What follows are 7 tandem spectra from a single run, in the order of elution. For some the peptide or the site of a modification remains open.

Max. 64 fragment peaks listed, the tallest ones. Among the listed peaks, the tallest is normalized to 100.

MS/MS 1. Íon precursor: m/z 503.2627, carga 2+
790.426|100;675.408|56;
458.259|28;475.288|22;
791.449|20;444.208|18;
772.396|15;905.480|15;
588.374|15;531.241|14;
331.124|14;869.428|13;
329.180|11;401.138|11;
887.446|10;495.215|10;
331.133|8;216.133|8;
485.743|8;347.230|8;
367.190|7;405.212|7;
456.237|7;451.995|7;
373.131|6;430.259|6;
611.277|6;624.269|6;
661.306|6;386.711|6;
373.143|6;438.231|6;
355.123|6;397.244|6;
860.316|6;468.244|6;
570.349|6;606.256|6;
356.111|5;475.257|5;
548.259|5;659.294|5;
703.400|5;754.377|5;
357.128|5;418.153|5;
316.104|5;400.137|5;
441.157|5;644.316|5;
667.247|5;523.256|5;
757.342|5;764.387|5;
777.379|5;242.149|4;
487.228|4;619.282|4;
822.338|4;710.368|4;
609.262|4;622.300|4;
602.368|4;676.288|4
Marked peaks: 216.133 y2-H2O, 242.149 int LQ, 329.180 int SLQ, 331.124 b3, 347.230 y3, 386.711 y7-H2O++, 401.138 b4-NH3, 418.153 b4, 444.208 int DSLQ, 458.259 y4-NH3, 475.288 y4, 531.241 b5, 588.374 y5, 659.294 b6, 675.408 y6, 754.377 b7-H2O, 772.396 b7, 790.426 y7, 887.446 y8-NH3
Call: TNDSLQISK (confidence 0.99)
Precursor mass error: -3.0 ppm | Explained intensity: 56% | Protein match: TonB-dependent receptor (Fjoh_3901, A5FD15)

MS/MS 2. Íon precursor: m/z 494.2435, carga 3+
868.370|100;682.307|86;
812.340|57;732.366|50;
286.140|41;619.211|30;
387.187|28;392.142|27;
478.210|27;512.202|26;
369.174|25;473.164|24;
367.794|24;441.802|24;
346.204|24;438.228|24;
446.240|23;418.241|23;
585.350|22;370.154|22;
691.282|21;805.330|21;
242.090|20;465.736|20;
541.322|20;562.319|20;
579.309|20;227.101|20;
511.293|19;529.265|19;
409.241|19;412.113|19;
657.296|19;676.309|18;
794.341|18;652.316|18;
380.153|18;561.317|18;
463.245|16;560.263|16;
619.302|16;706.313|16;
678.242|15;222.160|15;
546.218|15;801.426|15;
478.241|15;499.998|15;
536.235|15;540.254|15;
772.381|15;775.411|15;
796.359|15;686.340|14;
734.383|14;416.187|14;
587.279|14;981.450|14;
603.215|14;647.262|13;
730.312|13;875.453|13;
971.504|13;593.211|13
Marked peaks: 536.235 y4-NH3, 682.307 y5, 868.370 y7, 981.450 y8
Call: IKEELGEENYEK (confidence 0.45) / IKEEIGEENYEK (confidence 0.45)

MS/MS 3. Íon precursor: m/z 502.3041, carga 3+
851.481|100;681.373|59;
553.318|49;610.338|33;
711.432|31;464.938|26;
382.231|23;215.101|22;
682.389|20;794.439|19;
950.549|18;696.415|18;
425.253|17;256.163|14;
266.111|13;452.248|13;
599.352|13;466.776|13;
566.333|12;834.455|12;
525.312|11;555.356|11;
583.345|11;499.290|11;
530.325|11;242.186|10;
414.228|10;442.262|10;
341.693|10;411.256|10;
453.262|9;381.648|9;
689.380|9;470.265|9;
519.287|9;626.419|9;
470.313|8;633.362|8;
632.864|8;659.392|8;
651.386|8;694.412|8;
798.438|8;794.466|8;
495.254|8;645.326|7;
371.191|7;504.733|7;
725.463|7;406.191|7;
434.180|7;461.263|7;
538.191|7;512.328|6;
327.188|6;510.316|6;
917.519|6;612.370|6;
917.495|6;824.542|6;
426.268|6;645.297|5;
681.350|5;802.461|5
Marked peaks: 215.101 int DV, 242.186 b2, 256.163 int VVG, 442.262 int KDVV, 525.312 y10++, 553.318 y4, 555.356 b5, 566.333 y11-NH3++, 610.338 y5, 681.373 y6, 694.412 b7-NH3, 696.415 y13++, 711.432 b7, 794.466 y7, 834.455 y8-NH3, 851.481 y8, 950.549 y9
Call: IKDVVVGIAGQHIR (confidence 0.99)
Precursor mass error: +1.3 ppm | Explained intensity: 49% | Protein match: Cell division protein FtsA (ftsA, A0A1M5FU04)

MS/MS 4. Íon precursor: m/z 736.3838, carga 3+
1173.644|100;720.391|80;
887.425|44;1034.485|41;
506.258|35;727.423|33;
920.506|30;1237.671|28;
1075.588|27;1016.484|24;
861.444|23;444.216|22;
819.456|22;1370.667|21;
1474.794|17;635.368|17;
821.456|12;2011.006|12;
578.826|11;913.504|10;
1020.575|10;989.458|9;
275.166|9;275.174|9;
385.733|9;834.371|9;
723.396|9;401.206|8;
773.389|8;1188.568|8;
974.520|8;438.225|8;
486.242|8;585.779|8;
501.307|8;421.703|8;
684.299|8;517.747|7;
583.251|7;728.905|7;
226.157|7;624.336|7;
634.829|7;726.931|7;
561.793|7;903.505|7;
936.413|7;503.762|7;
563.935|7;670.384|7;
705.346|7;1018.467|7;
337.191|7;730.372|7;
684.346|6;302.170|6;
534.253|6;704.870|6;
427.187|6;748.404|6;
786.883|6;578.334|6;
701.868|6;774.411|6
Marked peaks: 302.170 int TVT, 444.216 b8++, 506.258 y5, 517.747 b9++, 585.779 b11-H2O++, 720.391 y7, 730.372 prec-H2O+++, 819.456 y8, 887.425 b8, 920.506 y9, 1016.484 b9-H2O, 1034.485 b9, 1173.644 y12, 1188.568 b11, 1370.667 b13-H2O
Call: VTNNKNESFPGVTVTLSGTNK (confidence 0.90)
Precursor mass error: +3.0 ppm | Explained intensity: 49% | Protein match: SusC-like TonB-dependent receptor (Fjoh_3802, A5FDB2)

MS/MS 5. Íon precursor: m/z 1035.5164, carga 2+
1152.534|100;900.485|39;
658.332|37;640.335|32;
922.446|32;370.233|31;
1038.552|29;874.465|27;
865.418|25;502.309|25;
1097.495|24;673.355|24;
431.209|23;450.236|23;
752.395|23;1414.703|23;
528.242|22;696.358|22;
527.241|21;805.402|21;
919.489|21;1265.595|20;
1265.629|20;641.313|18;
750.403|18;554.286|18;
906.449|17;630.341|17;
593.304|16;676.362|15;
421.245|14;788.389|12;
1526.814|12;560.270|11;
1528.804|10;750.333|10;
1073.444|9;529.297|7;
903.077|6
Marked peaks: 431.209 int LEST, 527.241 b5-H2O, 630.341 a6, 640.335 b6-H2O, 641.313 b6-NH3, 658.332 b6, 750.403 y8, 788.389 b7-NH3, 805.402 b7, 865.418 y9, 900.485 b8-H2O, 922.446 y10, 1152.534 y12, 1265.629 y13
Call: NLESTLFITEGDSASGSITK (confidence 0.90)
Precursor mass error: +0.9 ppm | Explained intensity: 47%

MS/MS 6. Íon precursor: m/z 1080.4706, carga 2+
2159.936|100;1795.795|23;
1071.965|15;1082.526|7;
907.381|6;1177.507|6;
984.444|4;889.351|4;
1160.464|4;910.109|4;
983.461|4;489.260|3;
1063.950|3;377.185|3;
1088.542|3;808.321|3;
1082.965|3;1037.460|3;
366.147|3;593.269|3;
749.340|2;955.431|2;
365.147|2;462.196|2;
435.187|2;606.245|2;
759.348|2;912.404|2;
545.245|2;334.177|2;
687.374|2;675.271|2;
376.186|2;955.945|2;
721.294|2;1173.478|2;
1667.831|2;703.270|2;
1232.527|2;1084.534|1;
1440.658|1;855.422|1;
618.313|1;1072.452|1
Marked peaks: 334.177 int VAY, 365.147 b3, 376.186 y3, 462.196 b4, 489.260 y4, 606.245 b6, 618.313 y5, 703.270 b7-NH3, 749.340 y6, 889.351 b8-NH3, 912.404 y7, 955.431 y17++, 983.461 y8, 1071.965 prec-NH3++, 1082.526 y9, 1160.464 b11-NH3, 1177.507 b11, 1440.658 y12, 1795.795 y16, 2159.936 prec
Call: SYNPSGNWGDVAYMELNDK (confidence 0.99)
Precursor mass error: +0.0 ppm | Explained intensity: 76% | Protein match: TonB-dependent receptor, plug (Fjoh_4269, A5FBZ7)

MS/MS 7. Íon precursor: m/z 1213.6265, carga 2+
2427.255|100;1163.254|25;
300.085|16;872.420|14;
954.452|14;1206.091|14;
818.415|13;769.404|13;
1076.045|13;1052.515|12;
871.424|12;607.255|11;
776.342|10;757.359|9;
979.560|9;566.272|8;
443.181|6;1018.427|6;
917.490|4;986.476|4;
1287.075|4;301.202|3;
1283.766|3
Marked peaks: 769.404 y14++, 776.342 b7, 818.415 y6, 917.490 y7, 986.476 b9
Call: YLPTEDGLPPLGNAAVWAWDIK (confidence 0.60) / none of these (confidence 0.40)

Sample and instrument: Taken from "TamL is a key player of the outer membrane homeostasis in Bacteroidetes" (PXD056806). The sample material stems from Flavobacterium johnsoniae. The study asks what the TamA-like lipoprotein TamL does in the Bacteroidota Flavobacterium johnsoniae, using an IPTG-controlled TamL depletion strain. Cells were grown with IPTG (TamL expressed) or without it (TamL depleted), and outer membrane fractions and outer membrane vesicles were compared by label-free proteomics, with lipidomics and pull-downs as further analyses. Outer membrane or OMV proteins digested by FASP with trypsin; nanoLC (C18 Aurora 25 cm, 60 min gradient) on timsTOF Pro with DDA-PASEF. Recorded for this sample: medium: CYE medium. enzyme=trypsin. The spectra were recorded on timsTOF Pro.